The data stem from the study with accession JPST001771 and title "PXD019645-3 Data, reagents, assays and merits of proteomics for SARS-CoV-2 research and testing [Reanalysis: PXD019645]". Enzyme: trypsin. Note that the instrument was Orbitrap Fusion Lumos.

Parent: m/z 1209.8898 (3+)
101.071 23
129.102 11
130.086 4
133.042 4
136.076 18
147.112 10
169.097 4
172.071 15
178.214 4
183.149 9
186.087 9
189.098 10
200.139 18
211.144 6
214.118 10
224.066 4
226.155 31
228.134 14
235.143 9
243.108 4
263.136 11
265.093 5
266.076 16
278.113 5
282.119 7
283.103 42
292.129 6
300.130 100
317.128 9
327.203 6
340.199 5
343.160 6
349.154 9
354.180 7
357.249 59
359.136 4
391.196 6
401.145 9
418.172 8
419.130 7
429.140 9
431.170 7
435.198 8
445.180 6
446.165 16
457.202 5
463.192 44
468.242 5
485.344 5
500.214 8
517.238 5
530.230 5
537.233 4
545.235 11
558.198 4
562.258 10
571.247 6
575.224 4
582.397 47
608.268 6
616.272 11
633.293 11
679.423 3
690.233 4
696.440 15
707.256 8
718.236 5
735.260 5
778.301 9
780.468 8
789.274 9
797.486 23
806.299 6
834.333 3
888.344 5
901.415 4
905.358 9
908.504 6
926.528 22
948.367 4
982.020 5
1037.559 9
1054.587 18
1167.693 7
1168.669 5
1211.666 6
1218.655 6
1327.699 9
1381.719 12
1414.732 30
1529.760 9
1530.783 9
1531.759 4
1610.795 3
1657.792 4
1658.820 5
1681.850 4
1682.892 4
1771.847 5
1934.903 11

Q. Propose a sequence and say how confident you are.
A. NGQYVAC[Carbamidomethyl]GSNC[Carbamidomethyl]GVVNIYNQDSC[Carbamidomethyl]LQETNPKPIK (high)

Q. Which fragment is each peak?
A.
y1 147.112
y3 357.249
y4 485.344
y5 582.397
y6 696.440
y7 797.486
y8 926.528
y9 1054.587
y11 1327.699
y12 1414.732
y13 1529.760
y15 1771.847
b2 172.071
b3 300.130
b4 463.192
b5 562.258
b6 633.293
y1-H2O 129.102
y1-NH3 130.086
y9-NH3 1037.559
b3-H2O 282.119
b3-NH3 283.103
b4-H2O 445.180
b4-NH3 446.165
b5-NH3 545.235
b6-NH3 616.272
a4 435.198
internal PI-CO 183.149
internal GQ 186.087
internal NI-CO 200.139
internal PI 211.144
internal VN 214.118
internal PK 226.155
internal NI 228.134
internal YV-CO 235.143
internal NQ 243.108
internal YV 263.136
internal YN 278.113
internal QY 292.129
internal C[Carbamidomethyl]GV 317.128
internal VNI 327.203
internal NPK 340.199
internal QYV 391.196
internal C[Carbamidomethyl]GSN 419.130
internal NC[Carbamidomethyl]GV 431.170
Q immonium 101.071
C(cam) immonium 133.042
Y immonium 136.076

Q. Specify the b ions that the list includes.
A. b2, b3, b4, b5 and b6.

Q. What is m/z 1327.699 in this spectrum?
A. The ion y11 gives the peak at m/z 1327.699; it corresponds to the last 11 residues (CLQETNPKPIK), charge 1+.

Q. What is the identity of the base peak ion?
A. m/z 300.130, ion b3, the first 3 residues (NGQ), charge 1+.